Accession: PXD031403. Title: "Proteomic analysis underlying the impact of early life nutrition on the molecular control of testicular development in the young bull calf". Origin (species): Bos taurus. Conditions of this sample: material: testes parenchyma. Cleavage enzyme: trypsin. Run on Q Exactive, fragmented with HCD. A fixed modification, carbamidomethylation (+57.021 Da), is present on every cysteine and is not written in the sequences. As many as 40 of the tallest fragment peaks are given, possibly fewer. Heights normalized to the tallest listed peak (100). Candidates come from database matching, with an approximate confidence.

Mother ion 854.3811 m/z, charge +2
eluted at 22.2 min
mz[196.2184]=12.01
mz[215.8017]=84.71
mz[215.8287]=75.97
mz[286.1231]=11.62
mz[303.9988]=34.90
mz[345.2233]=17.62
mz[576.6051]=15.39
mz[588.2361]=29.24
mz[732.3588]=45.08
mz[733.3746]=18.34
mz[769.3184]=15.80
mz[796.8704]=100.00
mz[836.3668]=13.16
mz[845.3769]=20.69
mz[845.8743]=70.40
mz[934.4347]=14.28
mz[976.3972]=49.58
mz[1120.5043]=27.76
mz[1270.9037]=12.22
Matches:
1. DSGRGDSVSDNGSEGLR: 90%
Modified residues: none; Precursor mass error: +1.2 ppm; Intensity explained: 56%; Protein: Programmed cell death protein 4 (PDCD4, A4IFD1); Residues: 70-86; Species: Bos taurus; Measured neutral mass: 1706.748 Da; Stretches of unproven order: S2-D6, S7-V8, S9-D10, N11-E14, G15-R17
What each peak is:
345.22	y3
732.36	y7
934.43	y9
1120.50	y11
796.87	y16++
588.24	b6
976.40	b10
845.38	prec-H2O++
845.87	prec-NH3++